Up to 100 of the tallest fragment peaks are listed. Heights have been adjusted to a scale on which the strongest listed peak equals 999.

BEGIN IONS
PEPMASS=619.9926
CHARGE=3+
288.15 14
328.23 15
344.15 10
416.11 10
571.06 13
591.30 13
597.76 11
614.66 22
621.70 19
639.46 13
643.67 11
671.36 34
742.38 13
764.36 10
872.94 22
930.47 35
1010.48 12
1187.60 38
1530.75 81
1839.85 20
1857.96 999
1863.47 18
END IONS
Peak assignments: 930.47 -> y9, 1187.60 -> y11 +EK, 1530.75 -> y14 +EVD, 872.94 -> y15^2 +K[+86.0368], 328.23 -> b2 +IK[+86.0368], 671.36 -> b5 +EVD, 1857.96 -> precursor
Sequence: IK[+86.0368]EVDEKPASTPWGSK
P(correct): 40%
Neutral mass: 1856.956 Da

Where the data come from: Species of origin: Mus musculus. Recorded for this sample: material: kidney. Cleaved with trypsin. MS/MS acquired on timsTOF Pro. Fragment m/z values are singly charged equivalents where a charge could be assigned, and as recorded otherwise.